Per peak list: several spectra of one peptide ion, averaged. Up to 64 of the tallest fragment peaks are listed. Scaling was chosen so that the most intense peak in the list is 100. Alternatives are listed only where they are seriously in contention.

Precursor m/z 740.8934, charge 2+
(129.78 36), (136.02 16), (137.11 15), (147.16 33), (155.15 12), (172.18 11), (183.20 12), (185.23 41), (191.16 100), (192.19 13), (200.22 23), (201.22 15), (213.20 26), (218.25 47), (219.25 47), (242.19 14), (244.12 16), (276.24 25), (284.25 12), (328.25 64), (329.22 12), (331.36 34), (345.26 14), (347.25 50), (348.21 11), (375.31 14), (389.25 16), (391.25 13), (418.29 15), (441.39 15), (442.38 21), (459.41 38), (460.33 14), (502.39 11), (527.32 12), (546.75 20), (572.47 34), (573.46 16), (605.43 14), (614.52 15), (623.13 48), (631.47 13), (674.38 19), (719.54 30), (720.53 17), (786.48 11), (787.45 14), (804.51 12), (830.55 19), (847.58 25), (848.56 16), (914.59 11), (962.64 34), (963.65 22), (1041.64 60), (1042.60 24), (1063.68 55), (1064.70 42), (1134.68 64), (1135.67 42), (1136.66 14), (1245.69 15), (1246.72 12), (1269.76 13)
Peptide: AFQATDQFLQIAK
Conf.: high
Mods: none
Molecular formula: C68H105N17O20
Theoretical neutral mass: 1479.7722 Da
Share of listed intensity explained: 52%
Backbone bonds with an ion: 10 of 12
Ions assigned: 191.16 (a2), 1134.68 (y10), 1063.68 (y9), 347.25 (b3), 218.25 (y2), 1064.70 (y9 isotope), 1135.67 (y10 isotope), 459.41 (y4), 572.47 (y5), 331.36 (y3), 962.64 (y8), 147.16 (y1), 719.54 (y6), 847.58 (y7), 200.22 (y2-H2O), 963.65 (y8 isotope), 442.38 (y4-NH3), 830.55 (y7-NH3), 720.53 (y6 isotope), 848.56 (y7 isotope), 573.46 (y5 isotope), 441.39 (y4-H2O), 1245.69 (b11-H2O or y11-NH3), 418.29 (b4), 460.33 (y4 isotope), 502.39 (b5-NH3)

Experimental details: Organism of origin: Zea mays. Peptide fragmentation: HCD. Fragments were measured at unit resolution, so match them within 0.5 m/z.